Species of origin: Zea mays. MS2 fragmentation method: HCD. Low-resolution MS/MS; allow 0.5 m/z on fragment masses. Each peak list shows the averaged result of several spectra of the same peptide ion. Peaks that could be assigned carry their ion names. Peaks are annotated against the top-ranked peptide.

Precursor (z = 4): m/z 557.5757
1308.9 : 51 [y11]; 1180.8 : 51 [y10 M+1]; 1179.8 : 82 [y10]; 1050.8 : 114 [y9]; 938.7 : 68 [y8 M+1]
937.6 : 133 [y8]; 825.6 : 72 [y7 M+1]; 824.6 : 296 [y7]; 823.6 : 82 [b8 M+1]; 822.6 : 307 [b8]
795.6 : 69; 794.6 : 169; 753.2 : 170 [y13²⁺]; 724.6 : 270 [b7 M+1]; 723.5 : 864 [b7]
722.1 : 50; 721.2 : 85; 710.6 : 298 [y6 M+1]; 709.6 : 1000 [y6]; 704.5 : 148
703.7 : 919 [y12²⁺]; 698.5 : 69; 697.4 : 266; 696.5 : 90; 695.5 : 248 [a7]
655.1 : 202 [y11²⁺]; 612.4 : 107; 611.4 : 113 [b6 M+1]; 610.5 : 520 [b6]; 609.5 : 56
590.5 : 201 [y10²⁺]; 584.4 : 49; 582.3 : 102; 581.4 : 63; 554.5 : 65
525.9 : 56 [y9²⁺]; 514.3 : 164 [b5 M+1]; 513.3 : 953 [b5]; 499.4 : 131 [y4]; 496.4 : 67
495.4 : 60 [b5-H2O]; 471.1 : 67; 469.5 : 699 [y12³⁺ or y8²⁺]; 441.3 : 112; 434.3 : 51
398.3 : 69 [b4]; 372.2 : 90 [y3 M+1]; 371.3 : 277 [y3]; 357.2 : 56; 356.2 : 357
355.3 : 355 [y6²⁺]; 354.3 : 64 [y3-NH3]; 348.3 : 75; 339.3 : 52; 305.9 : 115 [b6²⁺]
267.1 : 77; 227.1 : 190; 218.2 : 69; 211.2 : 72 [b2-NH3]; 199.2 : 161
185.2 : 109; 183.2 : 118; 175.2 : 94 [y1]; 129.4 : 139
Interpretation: RAAVDPIVPEELLDPLKPVR
Assignment confidence: very high, 99%
Elemental formula: C101H171N27O29
Intensity explained: 75%